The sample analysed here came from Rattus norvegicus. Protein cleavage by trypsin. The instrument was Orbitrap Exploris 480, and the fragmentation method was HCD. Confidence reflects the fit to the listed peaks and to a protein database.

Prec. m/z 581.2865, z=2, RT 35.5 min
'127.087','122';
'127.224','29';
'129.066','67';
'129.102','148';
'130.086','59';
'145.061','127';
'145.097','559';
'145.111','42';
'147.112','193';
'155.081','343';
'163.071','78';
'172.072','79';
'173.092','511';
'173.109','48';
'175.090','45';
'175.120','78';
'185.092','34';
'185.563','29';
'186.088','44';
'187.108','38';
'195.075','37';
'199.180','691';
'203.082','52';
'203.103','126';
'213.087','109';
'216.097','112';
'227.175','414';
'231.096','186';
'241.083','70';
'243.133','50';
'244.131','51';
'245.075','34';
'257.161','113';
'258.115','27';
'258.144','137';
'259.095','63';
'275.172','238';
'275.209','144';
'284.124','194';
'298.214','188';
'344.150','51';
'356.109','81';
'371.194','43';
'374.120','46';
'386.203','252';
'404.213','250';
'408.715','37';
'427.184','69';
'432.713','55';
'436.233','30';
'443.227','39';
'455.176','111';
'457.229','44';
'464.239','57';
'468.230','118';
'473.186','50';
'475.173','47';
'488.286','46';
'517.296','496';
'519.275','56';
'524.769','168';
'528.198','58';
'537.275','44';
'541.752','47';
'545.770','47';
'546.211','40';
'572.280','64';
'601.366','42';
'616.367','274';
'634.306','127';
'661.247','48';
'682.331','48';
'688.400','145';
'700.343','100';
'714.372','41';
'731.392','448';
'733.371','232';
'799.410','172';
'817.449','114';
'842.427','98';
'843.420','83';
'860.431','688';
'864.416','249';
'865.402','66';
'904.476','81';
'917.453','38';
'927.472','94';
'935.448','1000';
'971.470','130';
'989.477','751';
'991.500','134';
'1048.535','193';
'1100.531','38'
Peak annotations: 147.112 = y1 +K, 275.172 = y2 +Q, 404.213 = y3 +E, 517.296 = y4 +L, 616.367 = y5 +V, 731.392 = y6 +D, 860.431 = y7 +E, 989.477 = y8 +E, 545.770 = y9^2+ +T, 173.092 = b2 +AT, 129.102 = y1-H2O, 130.086 = y1-NH3, 257.161 = y2-H2O, 258.144 = y2-NH3, 386.203 = y3-H2O, 714.372 = y6-NH3, 842.427 = y7-H2O, 971.470 = y8-H2O, 155.081 = b2-H2O, 284.124 = b3-H2O, 145.097 = a2, 572.280 = prec-H2O^2+, 203.103 = int(TE-CO), 213.087 = int(TE-H2O), 231.096 = int(TE), 243.133 = int(LE), 245.075 = int(ED), 356.109 = int(EED-H2O), 371.194 = int(LEQ), 374.120 = int(EED), 457.229 = int(EDVL), 473.186 = int(EEDV)
Candidate: ATEEDVLEQK
ID confidence: 0.99
Modifications: none; Calculated monoisotopic mass: 1160.5561 Da; Mass error: +2.0 ppm; Intensity explained: 50%; Bond coverage: 9 of 9; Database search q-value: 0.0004; Order not fixed by the main ion series: none